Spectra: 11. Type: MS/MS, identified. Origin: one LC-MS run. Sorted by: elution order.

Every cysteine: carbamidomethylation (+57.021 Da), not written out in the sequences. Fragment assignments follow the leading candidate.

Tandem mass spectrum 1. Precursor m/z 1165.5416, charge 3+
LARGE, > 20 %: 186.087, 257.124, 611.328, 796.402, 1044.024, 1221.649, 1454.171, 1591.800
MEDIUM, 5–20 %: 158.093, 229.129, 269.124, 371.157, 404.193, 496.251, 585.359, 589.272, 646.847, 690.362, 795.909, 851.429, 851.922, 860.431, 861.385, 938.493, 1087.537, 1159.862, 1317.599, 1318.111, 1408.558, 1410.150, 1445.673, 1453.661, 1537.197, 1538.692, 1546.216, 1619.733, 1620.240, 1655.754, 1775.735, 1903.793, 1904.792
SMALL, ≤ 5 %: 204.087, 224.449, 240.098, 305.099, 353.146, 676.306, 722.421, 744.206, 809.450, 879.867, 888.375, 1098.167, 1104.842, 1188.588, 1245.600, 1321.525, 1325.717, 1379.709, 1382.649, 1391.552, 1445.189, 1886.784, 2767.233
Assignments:
ion	m/z
y5	585.359
y6 +H	722.421
y7 +S	809.450
y8 +E	938.493
y11 +PSV	1221.649
y11^2	611.328
y12^2 +A	646.847
y13 +S	1379.709
y13^2	690.362
y15 +PN(deam)	1591.800
y15^2	796.402
y16^2 +Q	860.431
y20^2	1044.024
y21^2 +S	1087.537
y24^2 +DSN	1245.600
y26^2 +GS	1317.599
y29^2 +GGA	1410.150
y30^2 +S	1453.661
y32^2 +GQ	1546.216
y33^2 +F	1619.733
b2 +NA	186.087
b3 +A	257.124
b4 +F	404.193
b6 +GQ	589.272
b7 +S	676.306
b10 +GGA	861.385
b15	1321.525
b16 +S	1408.558
b20	1775.735
b21 +Q	1903.793
y16-H2O^2	851.429
y16-NH3^2	851.922
y32-H2O^2	1537.197
b3-NH3	240.098
b16-NH3	1391.552
b21-NH3	1886.784
a2	158.093
a3	229.129
precursor-NH3^3	1159.862
int PGN	269.124
int PN(deam)SA	371.157
int PGNVQ	496.251
y26^2 M+1	1318.111
y33^2 M+1	1620.240
b21 M+1	1904.792
Suggested sequence: NAAFGQSGGAGSDSNSPGNVQPN(deam)SAPSVESHPVLEK
Posterior probability: 99%
Bond coverage: 18 of 35
Protein match: YTH domain-containing family protein 1 (YTHDF1, Q9BYJ9)

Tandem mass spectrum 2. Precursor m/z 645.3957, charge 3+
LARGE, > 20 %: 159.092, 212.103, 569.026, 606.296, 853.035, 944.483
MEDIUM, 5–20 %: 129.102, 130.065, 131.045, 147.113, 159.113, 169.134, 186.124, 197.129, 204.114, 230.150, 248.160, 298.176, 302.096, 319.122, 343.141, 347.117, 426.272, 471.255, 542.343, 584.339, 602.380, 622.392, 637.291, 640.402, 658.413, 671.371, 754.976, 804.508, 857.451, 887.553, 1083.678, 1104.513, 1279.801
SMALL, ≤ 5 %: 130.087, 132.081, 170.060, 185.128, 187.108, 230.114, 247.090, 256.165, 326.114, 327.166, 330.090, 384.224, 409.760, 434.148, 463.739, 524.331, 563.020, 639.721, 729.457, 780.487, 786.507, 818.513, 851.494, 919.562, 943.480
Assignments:
ion	m/z
y1 +K	147.113
y2 +T	248.160
y6	658.413
y7 +K	786.507
y8 +T	887.553
y10 +PV	1083.678
y10^2	542.343
y12 +PV	1279.801
y12^2	640.402
y14^2 +TK	754.976
y15^2 +V	804.508
y16^2 +P	853.035
y16^3	569.026
b1 +(carb)-S	131.045
b2 +V	230.114
b3 +P	327.166
b8	851.494
y1-H2O	129.102
y1-NH3	130.087
y2-H2O	230.150
b2-H2O	212.103
precursor-NH3^3	639.721
int PVT	298.176
int PVTK	426.272
int PVTKPV	622.392
Suggested sequence: (carb)-SVPVTKPVPVTKPITVTK
Posterior probability: 99%
Bond coverage: 11 of 17
Protein match: Zinc finger protein 512B (ZNF512B, Q96KM6)

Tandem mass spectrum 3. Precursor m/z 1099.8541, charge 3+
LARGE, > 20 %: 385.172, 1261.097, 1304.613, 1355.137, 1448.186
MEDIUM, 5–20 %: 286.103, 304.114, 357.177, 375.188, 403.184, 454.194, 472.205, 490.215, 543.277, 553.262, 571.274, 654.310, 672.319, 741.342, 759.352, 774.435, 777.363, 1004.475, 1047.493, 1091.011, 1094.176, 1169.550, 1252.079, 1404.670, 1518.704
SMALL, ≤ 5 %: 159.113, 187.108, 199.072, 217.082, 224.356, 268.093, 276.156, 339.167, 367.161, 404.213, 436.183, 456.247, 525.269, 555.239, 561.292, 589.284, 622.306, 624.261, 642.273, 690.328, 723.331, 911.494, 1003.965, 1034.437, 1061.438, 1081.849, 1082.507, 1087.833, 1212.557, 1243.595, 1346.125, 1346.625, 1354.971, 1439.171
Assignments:
ion	m/z
y2 +EK	276.156
y3 +Q	404.213
y7	774.435
y8 +H	911.494
y8^2	456.247
y11^2 +SNM	622.306
y21^2	1047.493
y22^2 +S	1091.011
y26^2	1261.097
y27^2 +S	1304.613
y28^2 +T	1355.137
y29^2 +V	1404.670
y30^2 +S	1448.186
b2 +ES	217.082
b3 +S	304.114
b4 +V	403.184
b5 +S	490.215
b6 +V	589.284
b7 +T	690.328
b8 +S	777.363
y28-H2O^2	1346.125
y28-NH3^2	1346.625
b2-H2O	199.072
b3-H2O	286.103
b4-H2O	385.172
b5-H2O	472.205
b6-H2O	571.274
b7-H2O	672.319
b8-H2O	759.352
a4	375.188
a6	561.292
precursor-NH3^3	1094.176
int SV-CO	159.113
int SV	187.108
Suggested sequence: ESSVSVTSPSGVSSSTSGGVSSTSNMHGSLLQEK
Posterior probability: 99%
Bond coverage: 14 of 33
Protein match: Nuclear receptor coactivator 3 (NCOA3, Q9Y6Q9)

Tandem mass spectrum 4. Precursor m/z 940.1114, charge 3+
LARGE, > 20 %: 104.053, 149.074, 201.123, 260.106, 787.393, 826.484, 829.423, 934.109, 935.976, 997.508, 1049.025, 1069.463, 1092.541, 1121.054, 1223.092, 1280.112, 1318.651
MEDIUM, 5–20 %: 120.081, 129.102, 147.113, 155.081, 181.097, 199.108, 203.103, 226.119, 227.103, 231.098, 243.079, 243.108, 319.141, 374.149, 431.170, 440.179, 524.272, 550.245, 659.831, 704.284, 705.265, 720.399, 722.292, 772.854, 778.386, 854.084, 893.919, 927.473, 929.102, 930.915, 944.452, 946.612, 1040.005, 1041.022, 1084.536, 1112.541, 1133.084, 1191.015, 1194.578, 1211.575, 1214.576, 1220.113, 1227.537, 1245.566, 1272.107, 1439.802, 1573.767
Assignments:
ion	m/z
y1 +K	147.113
y8	829.423
y10 +PA	997.508
y11 +S	1084.536
y13 +PH	1318.651
y13^2	659.831
y16 +PGT	1573.767
y16^2	787.393
y19^2 +PSL	935.976
y21^2 +PE	1049.025
y22^2 +S	1092.541
y23^2 +G	1121.054
y24^2 +F	1194.578
y25^2 +G	1223.092
y26^2 +N	1280.112
b2 +MQ	260.106
b3 +N	374.149
b4 +G	431.170
b7 +FGS	722.292
b12	1245.566
y1-H2O	129.102
y16-H2O^2	778.386
y19-NH3^2	927.473
y21-H2O^2	1040.005
y23-NH3^2	1112.541
y25-NH3^2	1214.576
b2-NH3	243.079
b7-H2O	704.284
b7-NH3	705.265
b12-H2O	1227.537
precursor-H2O^3	934.109
int PG	155.081
int TP-H2O	181.097
int TP	199.108
int SL	201.123
int PE	227.103
int QN	243.108
int NGF	319.141
int PEPSL	524.272
imm(M)	104.053
imm(F)	120.081
Suggested sequence: MQNGFGSPEPSLPGTPHSPAPPSGGTWK
Posterior probability: 90%
Bond coverage: 13 of 27
Protein match: Zinc finger protein 687 (ZNF687, Q8N1G0)

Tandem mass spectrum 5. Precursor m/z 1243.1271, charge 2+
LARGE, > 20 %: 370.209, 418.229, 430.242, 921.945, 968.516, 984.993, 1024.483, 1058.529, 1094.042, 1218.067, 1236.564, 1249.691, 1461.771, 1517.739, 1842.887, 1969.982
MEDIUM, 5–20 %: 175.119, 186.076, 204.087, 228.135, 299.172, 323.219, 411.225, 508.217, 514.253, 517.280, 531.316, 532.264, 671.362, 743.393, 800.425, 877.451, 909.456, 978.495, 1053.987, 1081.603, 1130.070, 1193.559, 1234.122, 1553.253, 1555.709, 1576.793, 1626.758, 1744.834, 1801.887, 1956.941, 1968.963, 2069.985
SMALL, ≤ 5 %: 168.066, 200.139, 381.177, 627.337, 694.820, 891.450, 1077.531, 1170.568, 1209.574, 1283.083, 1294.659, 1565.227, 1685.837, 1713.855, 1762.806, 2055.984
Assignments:
ion	m/z
y1 +R	175.119
y4 +PSA	430.242
y8	800.425
y10 +PA	968.516
y11 +I	1081.603
y13 +PA	1249.691
y15 +PD	1461.771
y16 +D	1576.793
y17 +H	1713.855
y20 +PAS	1968.963
y20^2	984.993
y21^2 +F	1058.529
y22^2 +A	1094.042
b2 +NL	228.135
b3 +A	299.172
b4 +A	370.209
b5 +F	517.280
b9	909.456
b10 +D	1024.483
b12 +PD	1236.564
b15 +PAI	1517.739
b17 +PA	1685.837
b9-H2O	891.450
a2	200.139
precursor-H2O^2	1234.122
int PDPA	381.177
int PASHD	508.217
y20 M+1	1969.982
Suggested sequence: NLAAFPASHDPDPAIPAPTATPSAR
Posterior probability: 99%
Bond coverage: 13 of 24
Protein match: Misshapen-like kinase 1 (MINK1, Q8N4C8)

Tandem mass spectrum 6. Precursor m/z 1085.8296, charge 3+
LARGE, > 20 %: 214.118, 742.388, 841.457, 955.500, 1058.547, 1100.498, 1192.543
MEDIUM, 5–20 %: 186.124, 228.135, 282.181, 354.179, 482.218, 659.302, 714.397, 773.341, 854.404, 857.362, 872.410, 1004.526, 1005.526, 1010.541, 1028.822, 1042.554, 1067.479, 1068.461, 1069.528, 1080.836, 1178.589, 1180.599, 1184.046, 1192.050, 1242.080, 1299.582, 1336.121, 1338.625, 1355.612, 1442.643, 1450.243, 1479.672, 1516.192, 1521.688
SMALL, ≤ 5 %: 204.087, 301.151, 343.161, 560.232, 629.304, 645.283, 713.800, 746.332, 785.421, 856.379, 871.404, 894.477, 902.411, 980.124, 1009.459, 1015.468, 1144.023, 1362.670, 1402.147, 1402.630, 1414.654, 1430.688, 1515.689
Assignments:
ion	m/z
y16^2	902.411
y20^2	1100.498
y21^2 +S	1144.023
y22^2 +P	1192.543
y23^2 +V	1242.080
y24^2 +D	1299.582
y27^2 +GTQ	1442.643
y29^2 +SA	1521.688
b2 +NV	214.118
b3 +S	301.151
b8	773.341
b9 +V	872.410
b4-H2O	354.179
b9-H2O	854.404
a2	186.124
int QDV	343.161
int PPSDY	560.232
int PPSDYV	659.302
Suggested sequence: NVSAGTQDVPSPPSDYVERVDSPMAYSSN(deam)GK
Posterior probability: 90%
Bond coverage: 9 of 30
Protein match: Occludin (OCLN, Q16625)

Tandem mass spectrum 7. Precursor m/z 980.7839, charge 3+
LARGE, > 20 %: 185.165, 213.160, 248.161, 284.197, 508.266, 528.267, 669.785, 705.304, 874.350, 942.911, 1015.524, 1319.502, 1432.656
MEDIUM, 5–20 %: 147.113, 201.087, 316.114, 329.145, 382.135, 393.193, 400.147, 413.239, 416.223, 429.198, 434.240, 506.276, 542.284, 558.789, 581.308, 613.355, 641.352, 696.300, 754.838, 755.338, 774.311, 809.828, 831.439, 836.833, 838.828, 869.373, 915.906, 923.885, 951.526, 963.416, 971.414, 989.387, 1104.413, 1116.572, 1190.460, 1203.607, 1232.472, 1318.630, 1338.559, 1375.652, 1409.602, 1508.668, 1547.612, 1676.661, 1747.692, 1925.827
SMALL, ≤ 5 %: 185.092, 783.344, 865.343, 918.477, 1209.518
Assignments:
ion	m/z
y3 +M(ox)AR	393.193
y4 +L	506.276
y7 +PDL	831.439
y7^2	416.223
y8 +S	918.477
y9 +P	1015.524
y9^2	508.266
y10 +T	1116.572
y10^2	558.789
y11 +S	1203.607
y12 +D	1318.630
y13 +G	1375.652
b12	1209.518
b13 +E	1338.559
b13^2	669.785
b14 +A	1409.602
b14^2	705.304
b15 +V	1508.668
b15^2	754.838
b16^2 +G	783.344
b18^2 +GD	869.373
b20 +ST	1925.827
b20^2	963.416
y9-CH4SO	951.526
b14-H2O^2	696.300
int PS	185.092
int EA	201.087
int VGGD	329.145
int EEAV	429.198
b15^2 M+1	755.338
Suggested sequence: DMPHPLAGSSSEEAVGGDSTPSPDLLM(ox)AR
Posterior probability: 90%
Bond coverage: 13 of 28
Protein match: Sorting nexin-30 (SNX30, Q5VWJ9)

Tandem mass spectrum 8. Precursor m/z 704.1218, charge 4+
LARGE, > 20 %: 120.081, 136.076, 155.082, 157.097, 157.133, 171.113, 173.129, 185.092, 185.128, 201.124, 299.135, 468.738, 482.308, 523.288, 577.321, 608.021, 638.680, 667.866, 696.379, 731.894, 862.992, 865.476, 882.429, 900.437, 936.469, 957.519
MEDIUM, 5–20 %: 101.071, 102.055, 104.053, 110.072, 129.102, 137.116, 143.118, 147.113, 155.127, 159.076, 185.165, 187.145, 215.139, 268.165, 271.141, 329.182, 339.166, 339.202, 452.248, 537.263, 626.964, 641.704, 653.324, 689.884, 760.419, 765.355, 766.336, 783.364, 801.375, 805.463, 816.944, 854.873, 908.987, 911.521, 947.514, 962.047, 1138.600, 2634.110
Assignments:
ion	m/z
y4	482.308
y7 +SVH	805.463
y10 +TMT	1138.600
y12^2 +PV	667.866
y13^2 +G	696.379
y14^2 +A	731.894
y16^2 +GL	816.944
y17^2 +P	865.476
y17^3	577.321
y18^2 +S	908.987
y19^2 +P	957.519
y19^3	638.680
b2 +TV	201.124
b3 +Q	329.182
b8	801.375
b9 +V	900.437
b8-H2O	783.364
b9-H2O	882.429
a2	173.129
int GL-CO	143.118
int PG	155.082
int SP-CO	157.097
int LA-CO	157.133
int GL	171.113
int SP	185.092
int LA	185.128
int PGL	268.165
int SPN	299.135
int PSPG	339.166
int PGLA	339.202
int PSPGL	452.248
int PSPGLA	523.288
imm(Q)	101.071
imm(M)	104.053
imm(H)	110.072
Suggested sequence: TVQSPNSSVPSPGLAGPVTMTSVHPPIR
Posterior probability: 90%
Bond coverage: 13 of 27
Protein match: Transcription intermediary factor 1-alpha (TRIM24, O15164)

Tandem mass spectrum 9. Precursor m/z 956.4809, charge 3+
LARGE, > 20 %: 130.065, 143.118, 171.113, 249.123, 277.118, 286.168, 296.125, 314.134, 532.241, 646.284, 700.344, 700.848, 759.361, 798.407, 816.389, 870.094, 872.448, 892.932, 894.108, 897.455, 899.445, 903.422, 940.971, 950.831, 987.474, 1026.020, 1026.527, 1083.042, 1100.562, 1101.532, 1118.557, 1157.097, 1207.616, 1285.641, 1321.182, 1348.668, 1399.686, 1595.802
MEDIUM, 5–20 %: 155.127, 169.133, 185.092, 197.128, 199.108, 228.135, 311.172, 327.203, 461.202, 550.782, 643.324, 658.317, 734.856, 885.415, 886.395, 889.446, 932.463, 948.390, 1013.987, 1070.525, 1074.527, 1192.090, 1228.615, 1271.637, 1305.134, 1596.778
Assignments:
ion	m/z
y6	658.317
y7 +T	759.361
y8 +L	872.448
y9 +D	987.474
y10 +L	1100.562
y10^2	550.782
y12 +GA	1228.615
y13 +G	1285.641
y13^2	643.324
y14 +N	1399.686
y14^2	700.344
y16 +PV	1595.802
y16^2	798.407
y18^2 +PT	897.455
y19^2 +S	940.971
y21^2 +GL	1026.020
y22^2 +N	1083.042
y23^2 +A	1118.557
y24^2 +F	1192.090
y27^2 +PSE	1348.668
y27^3	899.445
b2 +AV	171.113
b8	816.389
b13	1271.637
y19-NH3^2	932.463
y22-NH3^2	1074.527
a2	143.118
int VP-CO	169.133
int PS	185.092
int VP	197.128
int PT	199.108
int EF-CO	249.123
int EF	277.118
int PSE-H2O	296.125
int PVN	311.172
int PSE	314.134
int PSEF	461.202
int PSEFA	532.241
int PSEFAN	646.284
y14^2 M+1	700.848
y21^2 M+1	1026.527
Suggested sequence: AVPSEFANGLSPTPVNGGALDLTSSHAEK selected as M+1
Posterior probability: 90%
Bond coverage: 16 of 28
Protein match: Sal-like protein 1 (SALL1, Q9NSC2)

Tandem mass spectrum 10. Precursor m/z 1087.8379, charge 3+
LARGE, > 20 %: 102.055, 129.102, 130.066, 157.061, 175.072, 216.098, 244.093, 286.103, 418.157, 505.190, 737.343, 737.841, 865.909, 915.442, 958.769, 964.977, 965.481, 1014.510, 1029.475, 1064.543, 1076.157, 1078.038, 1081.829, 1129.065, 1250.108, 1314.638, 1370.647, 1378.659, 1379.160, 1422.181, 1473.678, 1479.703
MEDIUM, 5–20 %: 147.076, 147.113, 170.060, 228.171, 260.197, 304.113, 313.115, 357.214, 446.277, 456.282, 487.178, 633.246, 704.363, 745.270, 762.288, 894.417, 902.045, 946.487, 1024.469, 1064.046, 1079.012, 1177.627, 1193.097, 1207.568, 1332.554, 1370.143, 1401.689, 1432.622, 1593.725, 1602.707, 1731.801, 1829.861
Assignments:
ion	m/z
y1 +K	147.113
y2 +L	260.197
y3 +W	446.277
y5 +EE	704.363
y7 +LE	946.487
y12	1473.678
y12^2	737.343
y13 +E	1602.707
y14^2 +K	865.909
y15^2 +V	915.442
y16^2 +V	964.977
y17^2 +V	1014.510
y18^2 +V	1064.046
y21^2 +DQE	1250.108
y22^2 +E	1314.638
y23^2 +Q	1378.659
y24^2 +S	1422.181
y26^3 +EN	1029.475
b2 +SS	175.072
b3 +E	304.113
b4 +N	418.157
b5 +S	505.190
b6 +Q	633.246
b7 +E	762.288
b12	1332.554
b16^2	894.417
y1-H2O	129.102
y23-NH3^2	1370.143
b2-H2O	157.061
b3-H2O	286.103
b5-H2O	487.178
b7-NH3	745.270
a2	147.076
precursor-NH3^3	1081.829
int SQ	216.098
int VK	228.171
int EN	244.093
int VKE	357.214
int VVKE	456.282
imm(E)	102.055
y12^2 M+1	737.841
y16^2 M+1	965.481
y18^2 M+1	1064.543
y23-NH3^2 M+1	1370.647
y23^2 M+1	1379.160
Suggested sequence: SSENSQEDQEVVVVKEPDEGELEEEWLK selected as M+1
Posterior probability: 90%
Bond coverage: 18 of 27
Protein match: Rho GTPase-activating protein 18 (ARHGAP18, Q8N392)

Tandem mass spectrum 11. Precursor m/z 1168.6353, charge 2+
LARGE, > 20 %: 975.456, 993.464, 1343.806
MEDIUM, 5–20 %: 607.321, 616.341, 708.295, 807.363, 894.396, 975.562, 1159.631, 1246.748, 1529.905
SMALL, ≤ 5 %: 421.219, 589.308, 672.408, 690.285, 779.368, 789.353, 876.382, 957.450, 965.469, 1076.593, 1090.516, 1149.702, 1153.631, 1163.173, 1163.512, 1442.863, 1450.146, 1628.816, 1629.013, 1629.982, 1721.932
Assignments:
ion	m/z
y6	616.341
y11	1149.702
y12 +P	1246.748
y13 +P	1343.806
y13^2	672.408
y14 +V	1442.863
y15 +S	1529.905
y19^2	975.562
y21^2 +SD	1076.593
b7	708.295
b8 +V	807.363
b9 +S	894.396
b10 +V	993.464
b11 +P	1090.516
b7-H2O	690.285
b8-H2O	789.353
b9-H2O	876.382
b10-H2O	975.456
a8	779.368
a10	965.469
precursor-H2O^2	1159.631
int PSHV	421.219
int PSHVSV	607.321
Suggested sequence: SPSDPSHVSVPPPPLLLPAATTR
Posterior probability: 90%
Bond coverage: 9 of 22
Protein match: Polyhomeotic-like protein 3 (PHC3, Q8NDX5)

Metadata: Derived from Homo sapiens. Protease used: trypsin. Fragmentation used: HCD.